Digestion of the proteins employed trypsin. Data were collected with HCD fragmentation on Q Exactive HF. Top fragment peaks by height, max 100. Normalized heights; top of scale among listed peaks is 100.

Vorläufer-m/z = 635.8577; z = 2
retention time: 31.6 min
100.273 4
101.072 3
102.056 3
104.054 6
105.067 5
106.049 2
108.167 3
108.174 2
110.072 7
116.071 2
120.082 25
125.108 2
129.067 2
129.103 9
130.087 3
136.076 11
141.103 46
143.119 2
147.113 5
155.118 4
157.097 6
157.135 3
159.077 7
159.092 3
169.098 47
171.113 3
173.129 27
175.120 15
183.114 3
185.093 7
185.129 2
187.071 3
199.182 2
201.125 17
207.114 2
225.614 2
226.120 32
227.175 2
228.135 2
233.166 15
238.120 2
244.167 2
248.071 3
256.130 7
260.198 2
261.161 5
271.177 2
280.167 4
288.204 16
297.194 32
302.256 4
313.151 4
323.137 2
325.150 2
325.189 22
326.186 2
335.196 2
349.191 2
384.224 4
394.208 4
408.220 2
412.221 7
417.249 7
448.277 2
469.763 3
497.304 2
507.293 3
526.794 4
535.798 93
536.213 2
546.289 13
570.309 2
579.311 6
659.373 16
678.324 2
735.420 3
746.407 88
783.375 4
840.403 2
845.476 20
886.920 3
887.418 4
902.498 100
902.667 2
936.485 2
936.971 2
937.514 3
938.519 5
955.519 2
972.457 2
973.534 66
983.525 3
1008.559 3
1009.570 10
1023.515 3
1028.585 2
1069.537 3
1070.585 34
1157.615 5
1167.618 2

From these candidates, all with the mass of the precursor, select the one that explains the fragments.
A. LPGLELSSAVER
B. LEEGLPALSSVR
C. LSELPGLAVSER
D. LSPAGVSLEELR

D, LSPAGVSLEELR. Matched b and y ions stand at 3 for A, 4 for B, 6 for C and 14 for D.

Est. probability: 0.99
What each peak is: 175.120 is y1; 288.204 is y2; 417.249 is y3; 546.289 is y4; 659.373 is y5; 746.407 is y6; 845.476 is y7; 902.498 is y8; 973.534 is y9; 1070.585 is y10; 535.798 is y10++; 1157.615 is y11; 579.311 is y11++; 201.125 is b2; 271.177 is y2-NH3; 955.519 is y9-H2O; 526.794 is y10-H2O++; 570.309 is y11-H2O++; 183.114 is b2-H2O; 280.167 is b3-H2O; 408.220 is b5-H2O; 507.293 is b6-H2O; 173.129 is a2; 101.072 is internal-AG-CO; 129.067 is internal-AG; 129.103 is internal-GV-CO; 141.103 is internal-PA-CO; 157.097 is internal-GV; 169.098 is internal-PA; 185.093 is internal-SP; 226.120 is internal-PAG; 228.135 is internal-AGV; 238.120 is internal-SPA-H2O; 256.130 is internal-SPA; 313.151 is internal-SPAG; 325.189 is internal-PAGV; 412.221 is internal-PAGVS; 102.056 is immonium E